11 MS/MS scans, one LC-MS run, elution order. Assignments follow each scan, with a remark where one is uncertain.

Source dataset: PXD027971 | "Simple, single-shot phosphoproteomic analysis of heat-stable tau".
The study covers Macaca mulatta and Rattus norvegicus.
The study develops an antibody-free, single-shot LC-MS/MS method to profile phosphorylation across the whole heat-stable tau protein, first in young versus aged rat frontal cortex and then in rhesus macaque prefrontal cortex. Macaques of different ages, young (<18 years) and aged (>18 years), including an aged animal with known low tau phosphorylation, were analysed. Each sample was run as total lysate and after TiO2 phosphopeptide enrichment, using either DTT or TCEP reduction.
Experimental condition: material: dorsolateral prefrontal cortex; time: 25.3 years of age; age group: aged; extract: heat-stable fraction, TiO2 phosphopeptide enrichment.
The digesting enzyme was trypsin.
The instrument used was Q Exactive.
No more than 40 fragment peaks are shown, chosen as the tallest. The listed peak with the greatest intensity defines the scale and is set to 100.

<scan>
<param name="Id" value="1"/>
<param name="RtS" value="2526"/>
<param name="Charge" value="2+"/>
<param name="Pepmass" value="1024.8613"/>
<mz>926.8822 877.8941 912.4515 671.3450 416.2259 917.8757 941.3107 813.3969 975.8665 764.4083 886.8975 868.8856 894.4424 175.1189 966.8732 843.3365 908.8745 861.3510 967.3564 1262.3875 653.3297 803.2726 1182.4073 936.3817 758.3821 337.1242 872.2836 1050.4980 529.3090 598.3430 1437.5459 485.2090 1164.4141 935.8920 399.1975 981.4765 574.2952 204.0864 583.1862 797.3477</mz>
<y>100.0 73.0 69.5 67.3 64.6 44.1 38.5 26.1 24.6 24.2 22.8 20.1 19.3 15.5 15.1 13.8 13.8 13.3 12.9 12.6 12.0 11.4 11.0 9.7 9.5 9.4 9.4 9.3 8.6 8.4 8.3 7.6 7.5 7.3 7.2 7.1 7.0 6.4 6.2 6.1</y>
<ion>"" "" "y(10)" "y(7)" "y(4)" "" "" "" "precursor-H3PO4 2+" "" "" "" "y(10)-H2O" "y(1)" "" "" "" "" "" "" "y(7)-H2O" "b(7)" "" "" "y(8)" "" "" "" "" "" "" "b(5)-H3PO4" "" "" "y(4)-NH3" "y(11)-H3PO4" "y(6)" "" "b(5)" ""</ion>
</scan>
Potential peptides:
- SGDRS(ph)GYS(ph)S(ph)PGSPGTPGSR, tentative, 55%
- S(ph)GDRSGYS(ph)S(ph)PGSPGTPGSR, speculative, 30%
- none of these, speculative, 15%
Neutral mass: 2047.708 Da

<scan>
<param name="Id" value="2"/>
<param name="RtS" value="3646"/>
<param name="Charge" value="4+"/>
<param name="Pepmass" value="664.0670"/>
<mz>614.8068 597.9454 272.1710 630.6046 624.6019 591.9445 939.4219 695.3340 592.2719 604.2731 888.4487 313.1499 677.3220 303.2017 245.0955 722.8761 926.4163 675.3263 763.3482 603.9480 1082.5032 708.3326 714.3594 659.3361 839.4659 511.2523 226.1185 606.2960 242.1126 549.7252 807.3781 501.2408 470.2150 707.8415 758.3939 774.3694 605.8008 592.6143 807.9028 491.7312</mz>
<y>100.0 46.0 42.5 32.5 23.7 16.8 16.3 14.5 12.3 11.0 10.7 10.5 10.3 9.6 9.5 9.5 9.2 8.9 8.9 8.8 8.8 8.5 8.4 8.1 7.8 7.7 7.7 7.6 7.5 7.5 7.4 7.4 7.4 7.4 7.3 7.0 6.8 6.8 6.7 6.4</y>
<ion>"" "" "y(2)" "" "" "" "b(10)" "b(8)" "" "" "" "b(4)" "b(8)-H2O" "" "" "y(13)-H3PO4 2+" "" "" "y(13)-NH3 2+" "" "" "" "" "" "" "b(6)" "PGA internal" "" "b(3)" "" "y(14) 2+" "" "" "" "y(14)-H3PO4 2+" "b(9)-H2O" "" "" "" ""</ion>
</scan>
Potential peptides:
- SPGAPTPSPM(ox)VAQGTQTPHRPST(ph)PR at M+2, tentative, 55%
- SPGAPTPSPM(ox)VAQGTQT(ph)PHRPSTPR at M+2, speculative, 20%
- SPGAPTPSPM(ox)VAQGTQTPHRPS(ph)TPR at M+2, speculative, 10%
- none of these, speculative, 15%
Neutral mass: 2652.239 Da (M+2 peak)

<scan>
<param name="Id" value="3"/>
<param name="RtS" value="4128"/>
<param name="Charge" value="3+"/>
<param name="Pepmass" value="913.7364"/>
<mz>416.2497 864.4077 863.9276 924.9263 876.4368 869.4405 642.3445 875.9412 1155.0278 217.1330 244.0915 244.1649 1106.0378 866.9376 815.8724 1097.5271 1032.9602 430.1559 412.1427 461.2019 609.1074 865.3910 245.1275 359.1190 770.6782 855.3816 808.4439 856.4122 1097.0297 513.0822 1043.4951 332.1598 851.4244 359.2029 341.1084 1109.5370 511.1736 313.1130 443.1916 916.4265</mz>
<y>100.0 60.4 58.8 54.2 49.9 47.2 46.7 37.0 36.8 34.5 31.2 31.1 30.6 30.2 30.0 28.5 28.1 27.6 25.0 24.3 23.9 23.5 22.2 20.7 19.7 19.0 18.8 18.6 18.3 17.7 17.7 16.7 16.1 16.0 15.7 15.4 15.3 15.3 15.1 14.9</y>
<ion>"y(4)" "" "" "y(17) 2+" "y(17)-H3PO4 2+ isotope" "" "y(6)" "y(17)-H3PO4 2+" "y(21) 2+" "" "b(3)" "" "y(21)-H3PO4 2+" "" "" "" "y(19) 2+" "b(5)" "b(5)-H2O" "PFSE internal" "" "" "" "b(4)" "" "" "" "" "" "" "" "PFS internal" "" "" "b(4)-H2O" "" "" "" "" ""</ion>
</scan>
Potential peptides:
- GEGDAPFSEPGTTNTQRPSS(ph)PEPATK at M+1, fair, 65%
- GEGDAPFSEPGTTNTQRPS(ph)SPEPATK at M+1, speculative, 15%
- none of these, speculative, 20%
Neutral mass: 2738.187 Da (M+1 peak)

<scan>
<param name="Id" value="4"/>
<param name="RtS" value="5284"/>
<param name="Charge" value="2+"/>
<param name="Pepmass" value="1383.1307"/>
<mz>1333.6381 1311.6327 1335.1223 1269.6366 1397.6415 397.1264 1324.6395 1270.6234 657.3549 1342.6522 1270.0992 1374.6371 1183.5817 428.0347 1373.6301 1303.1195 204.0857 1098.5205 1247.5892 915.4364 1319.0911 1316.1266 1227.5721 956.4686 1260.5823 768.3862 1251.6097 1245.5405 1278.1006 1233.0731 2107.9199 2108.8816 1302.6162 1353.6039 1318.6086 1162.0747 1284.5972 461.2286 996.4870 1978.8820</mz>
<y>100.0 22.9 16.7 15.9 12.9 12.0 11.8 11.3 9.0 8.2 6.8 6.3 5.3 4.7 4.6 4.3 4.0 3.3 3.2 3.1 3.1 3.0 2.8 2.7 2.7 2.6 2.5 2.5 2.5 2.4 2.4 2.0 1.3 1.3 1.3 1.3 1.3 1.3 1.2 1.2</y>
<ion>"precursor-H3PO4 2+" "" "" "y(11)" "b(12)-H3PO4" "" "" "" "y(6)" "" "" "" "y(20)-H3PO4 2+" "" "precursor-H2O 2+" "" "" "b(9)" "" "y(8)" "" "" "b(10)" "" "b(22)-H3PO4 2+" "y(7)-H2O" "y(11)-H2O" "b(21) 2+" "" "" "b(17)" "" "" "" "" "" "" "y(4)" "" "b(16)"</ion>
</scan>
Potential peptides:
- GQDVVQEWRETS(ph)PTREEPVGEQK at M+1, good, 90%
Modifications: phosphorylation on S12 | Theoretical neutral mass: 2763.2501 Da | Neutral mass: 2764.247 Da (M+1 peak)

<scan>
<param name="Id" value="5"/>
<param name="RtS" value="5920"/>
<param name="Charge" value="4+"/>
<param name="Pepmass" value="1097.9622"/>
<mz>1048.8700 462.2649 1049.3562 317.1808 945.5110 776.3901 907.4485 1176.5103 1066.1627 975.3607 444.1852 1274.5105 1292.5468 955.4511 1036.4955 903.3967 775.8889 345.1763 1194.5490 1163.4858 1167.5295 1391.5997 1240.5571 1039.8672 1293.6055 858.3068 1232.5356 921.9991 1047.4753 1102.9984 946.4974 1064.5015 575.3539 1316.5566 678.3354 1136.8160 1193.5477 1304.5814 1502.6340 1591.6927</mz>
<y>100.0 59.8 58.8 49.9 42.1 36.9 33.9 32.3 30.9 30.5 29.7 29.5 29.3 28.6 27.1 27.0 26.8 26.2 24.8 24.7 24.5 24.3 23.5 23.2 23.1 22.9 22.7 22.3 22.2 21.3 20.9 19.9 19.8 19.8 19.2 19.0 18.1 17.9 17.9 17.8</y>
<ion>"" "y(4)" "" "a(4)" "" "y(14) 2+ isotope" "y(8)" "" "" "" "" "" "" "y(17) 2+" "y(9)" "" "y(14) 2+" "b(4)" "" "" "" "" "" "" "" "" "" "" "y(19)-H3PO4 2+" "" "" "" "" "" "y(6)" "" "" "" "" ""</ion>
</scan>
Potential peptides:
- STGVSFWTQDSDENEQEQQS(ph)DTEEGSNKKETQTDSISR at M+1, speculative, 35%
- STGVSFWTQDS(ph)DENEQEQQSDTEEGSNKKETQTDSISR at M+1, speculative, 5%
- none of these, tentative, 60%
Neutral mass: 4387.820 Da (M+1 peak)

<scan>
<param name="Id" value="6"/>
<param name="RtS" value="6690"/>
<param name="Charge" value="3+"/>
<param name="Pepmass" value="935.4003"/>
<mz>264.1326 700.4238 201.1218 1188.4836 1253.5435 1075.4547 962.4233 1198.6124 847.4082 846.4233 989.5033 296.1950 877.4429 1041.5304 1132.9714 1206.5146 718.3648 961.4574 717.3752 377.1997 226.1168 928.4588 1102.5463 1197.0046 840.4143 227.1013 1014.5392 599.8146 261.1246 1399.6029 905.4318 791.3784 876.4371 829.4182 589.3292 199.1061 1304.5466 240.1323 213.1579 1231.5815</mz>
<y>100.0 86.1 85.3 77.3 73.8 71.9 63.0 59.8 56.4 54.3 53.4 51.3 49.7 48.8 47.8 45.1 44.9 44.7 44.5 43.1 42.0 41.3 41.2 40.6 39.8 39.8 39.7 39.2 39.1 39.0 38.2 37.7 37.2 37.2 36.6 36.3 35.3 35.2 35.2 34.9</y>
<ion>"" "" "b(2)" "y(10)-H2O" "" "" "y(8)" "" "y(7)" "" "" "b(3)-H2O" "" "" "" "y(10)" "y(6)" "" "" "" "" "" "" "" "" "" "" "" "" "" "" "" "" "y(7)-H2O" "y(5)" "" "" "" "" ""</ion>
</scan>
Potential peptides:
- VTLQDY(ph)RLPDSDDDEDEETAIQ(deam)R, fair, 70%
- VTLQDY(ph)RLPDSDDDEDEETAIQR at M+1, speculative, 5%
- none of these, speculative, 25%
Neutral mass: 2803.179 Da

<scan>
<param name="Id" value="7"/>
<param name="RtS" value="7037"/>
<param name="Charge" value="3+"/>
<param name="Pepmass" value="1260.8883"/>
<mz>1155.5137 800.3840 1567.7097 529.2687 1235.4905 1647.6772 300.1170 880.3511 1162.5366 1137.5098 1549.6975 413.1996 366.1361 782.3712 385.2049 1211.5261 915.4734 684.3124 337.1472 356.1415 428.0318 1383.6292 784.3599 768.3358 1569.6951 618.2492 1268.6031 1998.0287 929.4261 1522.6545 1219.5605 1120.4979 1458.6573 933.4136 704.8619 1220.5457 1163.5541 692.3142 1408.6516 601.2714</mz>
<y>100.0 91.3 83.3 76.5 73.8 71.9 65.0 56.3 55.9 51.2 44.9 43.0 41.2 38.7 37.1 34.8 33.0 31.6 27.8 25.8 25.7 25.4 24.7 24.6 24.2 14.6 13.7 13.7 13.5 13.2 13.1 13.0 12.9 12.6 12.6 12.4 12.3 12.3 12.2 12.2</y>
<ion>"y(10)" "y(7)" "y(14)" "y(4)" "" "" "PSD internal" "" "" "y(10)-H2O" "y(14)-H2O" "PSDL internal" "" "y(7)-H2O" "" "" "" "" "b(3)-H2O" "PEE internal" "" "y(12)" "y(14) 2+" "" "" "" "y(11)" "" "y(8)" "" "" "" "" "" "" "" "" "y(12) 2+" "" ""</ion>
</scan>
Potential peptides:
- EPQPS(ph)PPAQETGYSTLAQSYPSDLPEEPSSPQER at M+1, speculative, 20%
- EPQPSPPAQETGYSTLAQS(ph)YPSDLPEEPSSPQER at M+1, speculative, 5%
- EPQPSPPAQETGYSTLAQSY(ph)PSDLPEEPSSPQER at M+1, speculative, 5%
- EPQPSPPAQETGYSTLAQSYPSDLPEEPSS(ph)PQER at M+1, speculative, 5%
- none of these, fair, 65%
Neutral mass: 3779.643 Da (M+1 peak)

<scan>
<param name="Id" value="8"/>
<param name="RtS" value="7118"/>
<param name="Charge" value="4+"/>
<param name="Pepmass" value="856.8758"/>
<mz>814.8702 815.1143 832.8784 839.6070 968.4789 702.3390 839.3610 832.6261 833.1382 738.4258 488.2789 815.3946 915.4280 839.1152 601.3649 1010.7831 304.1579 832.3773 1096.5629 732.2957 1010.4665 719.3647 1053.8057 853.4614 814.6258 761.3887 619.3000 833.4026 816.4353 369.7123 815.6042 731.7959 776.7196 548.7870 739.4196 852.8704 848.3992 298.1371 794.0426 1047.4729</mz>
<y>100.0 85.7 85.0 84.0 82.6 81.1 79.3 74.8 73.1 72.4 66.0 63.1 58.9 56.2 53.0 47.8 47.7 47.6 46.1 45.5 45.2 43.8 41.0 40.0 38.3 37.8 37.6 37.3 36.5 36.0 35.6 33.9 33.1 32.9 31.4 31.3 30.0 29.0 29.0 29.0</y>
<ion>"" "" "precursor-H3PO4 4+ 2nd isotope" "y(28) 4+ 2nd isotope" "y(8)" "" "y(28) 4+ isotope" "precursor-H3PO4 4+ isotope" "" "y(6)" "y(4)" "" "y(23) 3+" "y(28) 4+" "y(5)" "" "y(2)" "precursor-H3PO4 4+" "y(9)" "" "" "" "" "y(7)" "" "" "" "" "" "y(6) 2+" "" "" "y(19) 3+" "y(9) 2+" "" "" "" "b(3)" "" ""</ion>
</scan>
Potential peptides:
- APES(ph)DTGDEDQDQERDTVFLKDN(deam)HLAIER, good, 90%
Modifications: phosphorylation on S4 and deamidation on N23 | Theoretical neutral mass: 3423.4740 Da | Neutral mass: 3423.474 Da

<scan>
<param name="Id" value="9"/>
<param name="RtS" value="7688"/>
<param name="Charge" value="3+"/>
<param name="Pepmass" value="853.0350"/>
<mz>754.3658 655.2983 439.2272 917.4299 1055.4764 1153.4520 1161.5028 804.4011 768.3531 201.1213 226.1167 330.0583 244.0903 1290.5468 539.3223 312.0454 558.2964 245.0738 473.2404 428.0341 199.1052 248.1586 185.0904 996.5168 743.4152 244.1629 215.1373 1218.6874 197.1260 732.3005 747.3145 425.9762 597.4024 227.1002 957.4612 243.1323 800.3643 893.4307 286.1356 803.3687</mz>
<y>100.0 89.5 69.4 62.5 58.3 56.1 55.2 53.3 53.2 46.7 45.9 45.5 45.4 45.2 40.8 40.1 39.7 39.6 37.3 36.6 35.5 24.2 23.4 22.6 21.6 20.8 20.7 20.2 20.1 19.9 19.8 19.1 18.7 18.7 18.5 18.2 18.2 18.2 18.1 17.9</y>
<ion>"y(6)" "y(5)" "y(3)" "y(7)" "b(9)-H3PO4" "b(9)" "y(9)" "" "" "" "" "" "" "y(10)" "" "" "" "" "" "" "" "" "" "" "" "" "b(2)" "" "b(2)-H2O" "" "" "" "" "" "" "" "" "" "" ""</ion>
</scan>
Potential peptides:
- ITQHFS(ph)TEEIEDEYVTDYTR at M+1, tentative, 60%
- ITQHFST(ph)EEIEDEYVTDYTR at M+1, speculative, 20%
- IT(ph)QHFSTEEIEDEYVTDYTR at M+1, speculative, 5%
Neutral mass: 2556.083 Da (M+1 peak)

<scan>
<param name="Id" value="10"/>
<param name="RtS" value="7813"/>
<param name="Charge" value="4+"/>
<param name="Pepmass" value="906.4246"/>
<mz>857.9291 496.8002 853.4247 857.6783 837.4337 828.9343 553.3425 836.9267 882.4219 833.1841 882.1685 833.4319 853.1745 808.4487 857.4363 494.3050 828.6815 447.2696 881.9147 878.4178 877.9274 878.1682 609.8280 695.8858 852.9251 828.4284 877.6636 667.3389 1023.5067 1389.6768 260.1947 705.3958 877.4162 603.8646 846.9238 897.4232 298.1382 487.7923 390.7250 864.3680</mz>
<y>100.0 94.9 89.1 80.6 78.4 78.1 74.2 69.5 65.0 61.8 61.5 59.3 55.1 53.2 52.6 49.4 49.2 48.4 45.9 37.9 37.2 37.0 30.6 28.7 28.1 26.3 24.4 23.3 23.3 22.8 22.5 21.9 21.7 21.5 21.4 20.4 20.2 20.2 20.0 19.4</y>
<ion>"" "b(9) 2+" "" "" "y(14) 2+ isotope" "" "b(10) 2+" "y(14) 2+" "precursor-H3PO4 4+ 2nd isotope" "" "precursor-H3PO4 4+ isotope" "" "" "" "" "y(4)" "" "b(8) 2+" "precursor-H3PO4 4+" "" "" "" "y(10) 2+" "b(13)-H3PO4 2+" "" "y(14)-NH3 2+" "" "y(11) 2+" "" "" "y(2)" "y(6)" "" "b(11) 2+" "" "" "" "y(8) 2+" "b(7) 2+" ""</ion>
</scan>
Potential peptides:
- RRPTPATLVLTS(ph)DQS(ph)S(ph)PEIDEDRIPNPHLK, fair, 80%
- RRPTPATLVLT(ph)SDQS(ph)S(ph)PEIDEDRIPNPHLK, speculative, 5%
- none of these, speculative, 15%
Neutral mass: 3621.669 Da

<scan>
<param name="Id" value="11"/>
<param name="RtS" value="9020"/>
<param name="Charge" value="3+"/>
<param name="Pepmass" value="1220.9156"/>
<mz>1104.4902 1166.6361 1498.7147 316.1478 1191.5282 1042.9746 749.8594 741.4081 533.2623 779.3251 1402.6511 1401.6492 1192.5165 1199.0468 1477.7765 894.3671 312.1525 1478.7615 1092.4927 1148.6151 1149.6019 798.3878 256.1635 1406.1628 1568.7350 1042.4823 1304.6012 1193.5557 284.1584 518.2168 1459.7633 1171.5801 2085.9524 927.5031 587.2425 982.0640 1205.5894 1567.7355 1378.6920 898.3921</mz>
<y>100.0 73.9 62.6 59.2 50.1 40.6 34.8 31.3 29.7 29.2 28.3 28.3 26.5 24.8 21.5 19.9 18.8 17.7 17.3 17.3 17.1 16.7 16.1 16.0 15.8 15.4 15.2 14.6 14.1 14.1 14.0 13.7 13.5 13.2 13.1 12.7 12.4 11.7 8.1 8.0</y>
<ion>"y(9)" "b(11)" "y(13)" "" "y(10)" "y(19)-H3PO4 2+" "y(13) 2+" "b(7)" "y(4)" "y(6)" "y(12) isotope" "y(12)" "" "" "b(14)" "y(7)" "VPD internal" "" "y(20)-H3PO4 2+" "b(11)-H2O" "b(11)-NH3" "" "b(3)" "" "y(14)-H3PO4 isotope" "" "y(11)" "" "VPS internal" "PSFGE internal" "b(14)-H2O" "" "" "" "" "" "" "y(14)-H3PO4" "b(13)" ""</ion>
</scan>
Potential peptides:
- LAALKDEPQTVPDVPSFGES(ph)PPLSPIDMDTQER at M+1, fair, 80%
- LAALKDEPQTVPDVPS(ph)FGESPPLSPIDMDTQER at M+1, speculative, 10%
Neutral mass: 3659.725 Da (M+1 peak)